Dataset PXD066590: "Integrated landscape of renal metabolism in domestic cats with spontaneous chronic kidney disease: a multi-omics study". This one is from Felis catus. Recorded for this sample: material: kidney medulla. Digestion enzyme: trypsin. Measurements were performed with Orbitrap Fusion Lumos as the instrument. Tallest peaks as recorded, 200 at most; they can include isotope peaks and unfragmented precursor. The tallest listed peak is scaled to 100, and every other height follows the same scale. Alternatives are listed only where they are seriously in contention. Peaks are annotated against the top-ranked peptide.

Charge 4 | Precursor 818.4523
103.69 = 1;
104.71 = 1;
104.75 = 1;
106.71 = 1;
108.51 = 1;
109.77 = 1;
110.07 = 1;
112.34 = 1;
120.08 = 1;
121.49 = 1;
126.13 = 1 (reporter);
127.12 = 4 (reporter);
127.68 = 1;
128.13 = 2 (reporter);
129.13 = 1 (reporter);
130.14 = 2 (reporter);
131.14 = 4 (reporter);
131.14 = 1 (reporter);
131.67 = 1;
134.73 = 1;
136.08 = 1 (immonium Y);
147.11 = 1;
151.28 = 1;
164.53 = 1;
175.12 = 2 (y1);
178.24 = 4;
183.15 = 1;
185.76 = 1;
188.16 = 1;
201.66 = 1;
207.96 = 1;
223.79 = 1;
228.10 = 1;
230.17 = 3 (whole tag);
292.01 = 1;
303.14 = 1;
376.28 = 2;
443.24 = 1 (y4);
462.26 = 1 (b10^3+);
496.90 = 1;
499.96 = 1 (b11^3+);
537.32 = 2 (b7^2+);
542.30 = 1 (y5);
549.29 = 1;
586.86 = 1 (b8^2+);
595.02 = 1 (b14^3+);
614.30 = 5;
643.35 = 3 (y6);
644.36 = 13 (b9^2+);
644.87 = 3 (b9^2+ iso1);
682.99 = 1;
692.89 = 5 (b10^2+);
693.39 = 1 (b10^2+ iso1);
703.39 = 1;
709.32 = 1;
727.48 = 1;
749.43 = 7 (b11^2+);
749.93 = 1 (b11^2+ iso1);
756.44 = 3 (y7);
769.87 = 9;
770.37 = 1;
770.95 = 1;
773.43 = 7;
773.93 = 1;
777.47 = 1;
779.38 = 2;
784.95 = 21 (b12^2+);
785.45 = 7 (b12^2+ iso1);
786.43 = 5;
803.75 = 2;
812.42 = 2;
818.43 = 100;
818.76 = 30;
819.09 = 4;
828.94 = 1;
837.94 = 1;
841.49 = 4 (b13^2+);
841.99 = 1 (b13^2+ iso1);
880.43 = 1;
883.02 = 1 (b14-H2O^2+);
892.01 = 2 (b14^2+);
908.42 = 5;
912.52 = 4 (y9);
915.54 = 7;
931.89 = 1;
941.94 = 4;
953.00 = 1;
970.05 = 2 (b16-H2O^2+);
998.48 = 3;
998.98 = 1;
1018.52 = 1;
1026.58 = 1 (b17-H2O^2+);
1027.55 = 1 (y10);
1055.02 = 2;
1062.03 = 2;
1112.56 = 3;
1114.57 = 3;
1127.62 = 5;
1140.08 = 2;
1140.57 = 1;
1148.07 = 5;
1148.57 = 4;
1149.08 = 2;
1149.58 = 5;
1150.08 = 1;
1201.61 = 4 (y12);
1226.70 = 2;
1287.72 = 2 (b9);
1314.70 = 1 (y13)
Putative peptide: [+229.1629]-KYRIPADVDPLAITSSLSSDGVLTVNGPR
ID confidence: strong, 95%
Modifications: a TMT 6/10/11-plex tag on the N-terminus
Intensity explained: 31%
From protein: Alpha-crystallin B chain (CRYAB, A0ABI7Z4K2)
Protein positions: 164-192
Organism: Felis catus
Observed mass: 3269.780 Da
Order taken from the database: K1-D7, G21-V22, N26-P28